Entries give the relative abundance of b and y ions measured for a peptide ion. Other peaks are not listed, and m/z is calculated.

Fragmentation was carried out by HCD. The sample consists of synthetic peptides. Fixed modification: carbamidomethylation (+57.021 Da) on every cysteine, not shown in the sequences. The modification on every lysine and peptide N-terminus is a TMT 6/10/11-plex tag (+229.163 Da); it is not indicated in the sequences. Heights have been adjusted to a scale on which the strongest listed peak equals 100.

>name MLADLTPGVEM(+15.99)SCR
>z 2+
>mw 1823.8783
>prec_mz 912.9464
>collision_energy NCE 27
mz	Height	annotation
175.1190	9	y(1)+
335.1496	5	y(2)+
361.2107	40	b(1)+
422.1816	5	y(3)+
474.2948	38	b(2)+
545.3318	25	b(3)+
569.2170	11	y(4)+
660.3588	100	b(4)+
698.2596	4	y(5)+
773.4429	33	b(5)+
854.3495	3	y(7)+
874.4905	77	b(6)+
951.4023	47	y(8)+
1028.5648	2	b(8)+
1052.4500	14	y(9)+
1127.6332	6	b(9)+
1165.5341	28	y(10)+
1256.6758	7	b(10)+
1280.5609	6	y(11)+
1351.5980	8	y(12)+
1464.6821	8	y(13)+
$$$$

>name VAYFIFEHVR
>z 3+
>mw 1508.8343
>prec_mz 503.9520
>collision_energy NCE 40
mz	Height	annotation
175.1190	31	y(1)+
206.1268	6	y(3)++
274.1874	9	y(2)+
329.2386	20	b(1)+
344.1823	4	y(5)++
400.2757	65	b(2)+
411.2463	32	y(3)+
540.2889	26	y(4)+
563.3391	100	b(3)+
687.3573	56	y(5)+
710.4075	47	b(4)+
800.4413	15	y(6)+
823.4915	6	b(5)+
$$$$

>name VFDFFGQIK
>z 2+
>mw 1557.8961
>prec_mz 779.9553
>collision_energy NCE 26
mz	Height	annotation
329.2386	37	b(1)+
376.2757	28	y(1)+
476.3070	21	b(2)+
489.3598	5	y(2)+
591.3340	100	b(3)+
617.4184	6	y(3)+
674.4398	23	y(4)+
738.4024	8	b(4)+
821.5082	20	y(5)+
885.4708	15	b(5)+
942.4922	5	b(6)+
968.5767	86	y(6)+
1070.5509	15	b(7)+
1083.6036	8	y(7)+
1183.6349	23	b(8)+
1230.6720	42	y(8)+
$$$$

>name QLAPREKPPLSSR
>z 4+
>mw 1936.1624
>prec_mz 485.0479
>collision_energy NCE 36
mz	Height	annotation
175.1190	65	y(1)+
262.1510	5	y(2)+
280.1635	5	y(5)++
328.6899	23	y(6)++
349.1830	14	y(3)+
358.2288	89	b(1)+
398.2556	21	b(5)++
427.9396	52	b(7)+++
460.2906	17	b(8)+++
462.2671	11	y(4)+
462.7769	11	b(6)++
465.9472	8	y(10)+++
471.3128	100	b(2)+
489.6262	8	y(11)+++
492.6415	7	b(9)+++
507.3189	38	y(7)++
527.3209	22	y(12)+++
530.3362	42	b(10)+++
542.3500	69	b(3)+
571.8402	38	y(8)++
588.3575	67	b(12)+++
656.3726	82	y(6)+
698.4171	12	y(10)++
733.9357	8	y(11)++
738.4586	2	b(9)++
790.4777	24	y(12)++
838.5166	2	b(11)++
924.5464	4	b(6)+
$$$$

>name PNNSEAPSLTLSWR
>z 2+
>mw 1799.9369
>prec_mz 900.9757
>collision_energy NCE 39
mz	Height	annotation
175.1190	74	y(1)+
361.1983	16	y(2)+
441.2659	22	b(2)+
448.2303	15	y(3)+
555.3088	31	b(3)+
561.3143	12	y(4)+
642.3409	18	b(4)+
662.3621	13	y(5)+
771.3834	68	b(5)+
775.4461	6	y(6)+
842.4205	100	b(6)+
862.4781	7	y(7)+
959.5309	35	y(8)+
1026.5054	19	b(8)+
1030.5680	44	y(9)+
1139.5895	9	b(9)+
1159.6106	9	y(10)+
1240.6371	9	b(10)+
1246.6426	11	y(11)+
1353.7212	4	b(11)+
1360.6855	6	y(12)+
$$$$